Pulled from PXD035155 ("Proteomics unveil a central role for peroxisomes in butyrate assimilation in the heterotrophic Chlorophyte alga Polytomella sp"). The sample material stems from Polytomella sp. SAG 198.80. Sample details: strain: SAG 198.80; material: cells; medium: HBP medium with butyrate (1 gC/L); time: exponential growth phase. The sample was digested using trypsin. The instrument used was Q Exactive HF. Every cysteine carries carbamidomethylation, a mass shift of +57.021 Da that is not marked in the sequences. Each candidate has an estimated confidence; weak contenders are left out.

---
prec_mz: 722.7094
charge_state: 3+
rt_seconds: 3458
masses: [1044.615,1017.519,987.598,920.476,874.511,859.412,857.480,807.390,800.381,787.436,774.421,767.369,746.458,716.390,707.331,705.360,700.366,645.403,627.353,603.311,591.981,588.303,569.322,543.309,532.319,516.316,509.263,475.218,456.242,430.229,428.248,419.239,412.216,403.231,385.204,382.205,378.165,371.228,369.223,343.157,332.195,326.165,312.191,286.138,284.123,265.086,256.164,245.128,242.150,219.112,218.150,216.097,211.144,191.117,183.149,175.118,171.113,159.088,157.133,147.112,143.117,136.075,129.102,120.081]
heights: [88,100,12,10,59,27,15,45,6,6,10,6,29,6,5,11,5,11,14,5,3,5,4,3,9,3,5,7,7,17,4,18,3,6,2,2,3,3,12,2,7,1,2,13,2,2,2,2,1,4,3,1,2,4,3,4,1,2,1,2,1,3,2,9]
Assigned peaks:
y9: 1017.519
y7: 807.390
y4: 430.229
y8: 920.476
immonium F: 120.081
PITM(+31.99) internal: 475.218
b3: 332.195
b7: 716.390
b8: 787.436
b4: 403.231
PITM(+31.99)L internal: 588.303
y9^2: 509.263
b2: 219.112
a2: 191.117
y5: 543.309
y2: 218.150
ITM(+31.99) internal: 378.165
y4-H2O: 412.216
b5: 516.316
y1-H2O: 129.102
PIT internal: 312.191
PDA internal: 284.123
ALAE internal: 385.204
ALA internal: 256.164
y1: 147.112
Candidate sequences:
1. AFLALAEASQFPITM(+31.99)LPDAK 0.90
Modified residues: dioxidation on M15
Elemental formula: C99H156N22O30S
Monoisotopic mass: 2165.1078 Da
Explained intensity: 39%
Bonds covered: 13 of 19
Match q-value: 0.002
Protein match: pyruvate decarboxylase (PPAR00522_LOCUS19080, A0A7S0VED7)
Measured neutral mass: 2165.106 Da